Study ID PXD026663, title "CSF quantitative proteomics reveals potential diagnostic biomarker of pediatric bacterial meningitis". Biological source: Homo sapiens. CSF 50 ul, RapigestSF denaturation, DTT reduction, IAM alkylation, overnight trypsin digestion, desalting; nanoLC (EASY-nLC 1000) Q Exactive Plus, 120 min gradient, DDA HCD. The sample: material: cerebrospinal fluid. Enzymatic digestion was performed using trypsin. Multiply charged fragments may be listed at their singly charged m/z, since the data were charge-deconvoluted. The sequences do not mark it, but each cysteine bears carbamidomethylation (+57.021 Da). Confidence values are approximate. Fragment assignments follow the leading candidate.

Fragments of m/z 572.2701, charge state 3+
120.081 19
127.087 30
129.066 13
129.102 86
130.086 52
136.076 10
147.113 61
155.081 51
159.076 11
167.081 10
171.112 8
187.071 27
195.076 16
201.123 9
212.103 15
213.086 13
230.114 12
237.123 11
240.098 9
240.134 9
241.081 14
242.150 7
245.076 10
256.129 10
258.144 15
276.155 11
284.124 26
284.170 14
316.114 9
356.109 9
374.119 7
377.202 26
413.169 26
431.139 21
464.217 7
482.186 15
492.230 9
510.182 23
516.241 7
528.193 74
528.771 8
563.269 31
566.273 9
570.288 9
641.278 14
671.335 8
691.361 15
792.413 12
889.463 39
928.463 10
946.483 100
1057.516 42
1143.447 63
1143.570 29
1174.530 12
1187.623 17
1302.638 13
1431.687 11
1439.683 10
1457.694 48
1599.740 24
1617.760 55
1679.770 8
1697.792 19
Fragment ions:
147.11,y1 +K
276.16,y2 +E
377.20,y3 +T
492.23,y4 +D
563.27,y5 +A
691.36,y6 +K
792.41,y7 +T
889.46,y8 +P
946.48,y9 +G
1187.62,y11 +IQ
1431.69,y13 +ED
1617.76,y15 +GE
155.08,b2 +PG
284.12,b3 +E
413.17,b4 +E
528.19,b5 +D
641.28,b6 +I
129.10,y1-H2O
130.09,y1-NH3
258.14,y2-H2O
1057.52,y10-NH3
528.77,y10-H2O^2
1599.74,y15-H2O
510.18,b5-H2O
127.09,a2
256.13,a3
566.27,precursor-H2O^3
159.08,internal GE-CO
187.07,internal GE
242.15,internal IQ
245.08,internal ED
316.11,internal GEE
356.11,internal EED-H2O
374.12,internal EED
431.14,internal GEED
Top hit: PGEEDIQGPTKADTEK (confidence 0.90)
Mods: none; Theoretical neutral mass: 1713.8057 Da; Mass error: -10.0 ppm; Share of listed intensity explained: 69%; Protein match: Secretogranin-1 (CHGB, P05060); Species: Homo sapiens; Precursor neutral mass: 1713.788 Da